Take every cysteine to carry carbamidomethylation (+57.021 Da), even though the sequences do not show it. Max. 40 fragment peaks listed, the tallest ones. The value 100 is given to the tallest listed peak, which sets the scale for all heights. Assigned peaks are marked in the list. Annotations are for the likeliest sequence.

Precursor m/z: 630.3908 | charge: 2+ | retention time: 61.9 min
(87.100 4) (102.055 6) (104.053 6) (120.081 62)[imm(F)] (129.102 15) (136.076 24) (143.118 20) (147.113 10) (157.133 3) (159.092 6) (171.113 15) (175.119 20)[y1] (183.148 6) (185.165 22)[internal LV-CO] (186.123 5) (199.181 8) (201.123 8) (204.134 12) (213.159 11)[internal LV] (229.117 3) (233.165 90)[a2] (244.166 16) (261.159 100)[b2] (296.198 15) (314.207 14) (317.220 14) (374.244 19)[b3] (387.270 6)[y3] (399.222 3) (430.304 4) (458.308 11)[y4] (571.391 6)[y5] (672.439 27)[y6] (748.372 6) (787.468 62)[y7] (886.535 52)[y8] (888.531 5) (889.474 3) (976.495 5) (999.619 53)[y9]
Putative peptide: LFLVDTLALVR
Chance of being right: 0.99
Modified residues: none | Matched intensity: 69% | Measured neutral mass: 1258.767 Da

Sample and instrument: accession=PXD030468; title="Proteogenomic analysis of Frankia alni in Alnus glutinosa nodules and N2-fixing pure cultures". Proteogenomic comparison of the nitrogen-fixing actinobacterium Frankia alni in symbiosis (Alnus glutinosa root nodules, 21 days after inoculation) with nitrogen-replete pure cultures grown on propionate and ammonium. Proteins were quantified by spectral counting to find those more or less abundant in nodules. The sample: organism: Frankia alni; strain: ACN14a. Proteins were cut into peptides with trypsin. The peptides were measured on Q Exactive HF.